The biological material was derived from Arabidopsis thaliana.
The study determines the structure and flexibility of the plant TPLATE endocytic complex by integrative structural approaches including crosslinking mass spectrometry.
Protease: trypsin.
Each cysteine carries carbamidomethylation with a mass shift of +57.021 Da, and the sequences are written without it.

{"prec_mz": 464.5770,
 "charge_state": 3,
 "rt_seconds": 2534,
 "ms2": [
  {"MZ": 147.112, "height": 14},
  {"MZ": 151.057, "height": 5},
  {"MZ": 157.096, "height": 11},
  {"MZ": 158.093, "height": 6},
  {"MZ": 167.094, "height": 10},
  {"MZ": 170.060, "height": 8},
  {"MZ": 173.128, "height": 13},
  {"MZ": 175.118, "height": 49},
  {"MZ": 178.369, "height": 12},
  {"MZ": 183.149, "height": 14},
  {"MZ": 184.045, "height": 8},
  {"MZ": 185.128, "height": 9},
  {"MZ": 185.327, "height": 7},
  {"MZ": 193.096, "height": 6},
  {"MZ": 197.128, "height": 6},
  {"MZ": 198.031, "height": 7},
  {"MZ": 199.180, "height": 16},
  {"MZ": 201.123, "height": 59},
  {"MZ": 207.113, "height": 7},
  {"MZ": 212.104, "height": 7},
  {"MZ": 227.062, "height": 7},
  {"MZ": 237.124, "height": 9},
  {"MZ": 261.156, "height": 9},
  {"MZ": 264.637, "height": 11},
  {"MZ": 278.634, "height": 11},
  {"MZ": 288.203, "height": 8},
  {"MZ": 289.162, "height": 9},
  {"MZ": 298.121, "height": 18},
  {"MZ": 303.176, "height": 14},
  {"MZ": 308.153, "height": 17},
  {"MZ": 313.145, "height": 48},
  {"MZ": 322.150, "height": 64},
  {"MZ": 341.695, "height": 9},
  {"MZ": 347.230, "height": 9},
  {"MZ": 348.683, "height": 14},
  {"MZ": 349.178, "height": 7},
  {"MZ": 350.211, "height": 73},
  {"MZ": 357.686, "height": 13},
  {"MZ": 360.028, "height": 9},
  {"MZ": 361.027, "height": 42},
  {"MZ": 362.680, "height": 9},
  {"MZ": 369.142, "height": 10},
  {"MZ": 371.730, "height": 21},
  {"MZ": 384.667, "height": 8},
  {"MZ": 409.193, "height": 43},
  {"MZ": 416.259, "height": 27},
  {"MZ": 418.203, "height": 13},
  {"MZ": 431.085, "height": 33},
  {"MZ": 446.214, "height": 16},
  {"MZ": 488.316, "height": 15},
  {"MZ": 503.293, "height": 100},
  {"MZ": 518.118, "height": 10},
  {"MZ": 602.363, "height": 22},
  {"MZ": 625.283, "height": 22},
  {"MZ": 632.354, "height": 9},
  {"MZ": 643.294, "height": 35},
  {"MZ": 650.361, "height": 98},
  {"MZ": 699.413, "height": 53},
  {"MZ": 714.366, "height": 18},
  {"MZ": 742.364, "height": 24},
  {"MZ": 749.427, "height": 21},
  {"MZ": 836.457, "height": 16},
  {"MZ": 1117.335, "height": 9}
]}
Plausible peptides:
  DRHFSVFSIQR (confidence 0.99)
Mods: none | Calculated monoisotopic mass: 1390.7106 Da | Precursor error: -1.0 ppm | Share of listed intensity explained: 53% | Bonds covered: 8 of 10 | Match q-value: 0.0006 | Neutral mass: 1390.709 Da | Order not fixed by the main ion series: D1-H3
Fragment assignments:
* 158.09 = y1-NH3
* 173.13 = internal SI-CO
* 175.12 = y1
* 201.12 = internal SI
* 278.63 = b4^2
* 303.18 = y2
* 313.15 = b5-H2O^2
* 322.15 = b5^2
* 362.68 = b6-H2O^2
* 409.19 = b3
* 416.26 = y3
* 503.29 = y4
* 625.28 = b5-H2O
* 632.35 = y5-H2O
* 643.29 = b5
* 650.36 = y5
* 714.37 = a6
* 742.36 = b6
* 749.43 = y6
* 836.46 = y7